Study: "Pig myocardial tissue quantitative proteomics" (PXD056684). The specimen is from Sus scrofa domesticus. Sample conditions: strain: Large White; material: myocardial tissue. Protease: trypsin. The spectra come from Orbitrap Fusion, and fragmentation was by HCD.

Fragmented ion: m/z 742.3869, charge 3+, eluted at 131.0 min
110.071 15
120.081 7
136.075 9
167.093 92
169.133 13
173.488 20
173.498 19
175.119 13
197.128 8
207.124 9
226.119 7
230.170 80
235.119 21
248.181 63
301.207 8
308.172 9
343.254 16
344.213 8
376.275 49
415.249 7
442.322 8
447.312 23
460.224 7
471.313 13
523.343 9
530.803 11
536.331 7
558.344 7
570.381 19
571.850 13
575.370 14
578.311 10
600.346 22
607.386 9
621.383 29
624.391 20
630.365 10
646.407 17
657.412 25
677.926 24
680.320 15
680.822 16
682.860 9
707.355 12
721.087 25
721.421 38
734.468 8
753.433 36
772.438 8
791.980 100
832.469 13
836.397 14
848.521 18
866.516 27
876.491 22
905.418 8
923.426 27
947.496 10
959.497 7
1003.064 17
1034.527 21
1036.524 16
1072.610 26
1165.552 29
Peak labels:
110.071	H immonium
120.081	F immonium
136.075	Y immonium
230.170	intact tag
344.213	b1
376.275	y1
415.249	b2
523.343	y2
530.803	y6(2+)
578.311	b3
624.391	y3
680.320	b9(2+)
680.822	b9(2+)+i
707.355	b4
753.433	y4
836.397	b5
866.516	y5
905.418	b6-18
923.426	b6
1165.552	b8
Peptide matches: {"(+229.16)-NAYEESLEH(+57.02)LETFK(+229.16)": "90%"}
Modified residues: a TMT 6/10/11-plex tag on the N-terminus, carbamidomethylation on H9 and a TMT 6/10/11-plex tag on K14
Elemental formula: C94[13C]8H155N21[15N]2O32
Monoisotopic mass: 2224.1418 Da
Precursor mass error: -1.3 ppm
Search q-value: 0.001
Measured neutral mass: 2224.139 Da